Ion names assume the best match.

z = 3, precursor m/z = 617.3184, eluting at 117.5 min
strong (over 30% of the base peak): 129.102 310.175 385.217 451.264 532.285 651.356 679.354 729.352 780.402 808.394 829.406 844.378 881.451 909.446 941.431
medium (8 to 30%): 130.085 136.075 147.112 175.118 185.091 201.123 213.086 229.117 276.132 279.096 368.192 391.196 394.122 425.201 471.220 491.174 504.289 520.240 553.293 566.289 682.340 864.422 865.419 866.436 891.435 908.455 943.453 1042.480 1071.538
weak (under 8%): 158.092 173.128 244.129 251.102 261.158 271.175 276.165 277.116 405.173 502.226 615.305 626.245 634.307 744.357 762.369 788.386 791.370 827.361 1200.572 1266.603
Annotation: 129.102: y1-18, 130.085: y1-17, 136.075: Imm-Y, 147.112: y1, 244.129: b4-17^2, 310.175: y2, 391.196: b3, 425.201: y3, 504.289: b4, 553.293: y4, 651.356: b5, 682.340: y5, 762.369: b6-17, 829.406: y6, 891.435: b7-17, 908.455: b7, 1071.538: y8
Best candidate: FKDIFQEIFEKDYK, near certain
Modified residues: none; Molecular formula: C89H128N18O25; Error: +1.9 ppm; Share of listed intensity explained: 22%; Backbone bonds with an ion: 11 of 13; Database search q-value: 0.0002; From protein: Isocitrate dehydrogenase [NADP] (MEDL_67662, A0A8S3VHW6); Protein positions: 260-273; Species: Mytilus edulis

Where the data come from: Sampled organism(s): Mytilus edulis. The peptides come from proteins digested with trypsin. Instrument for these spectra: Q Exactive.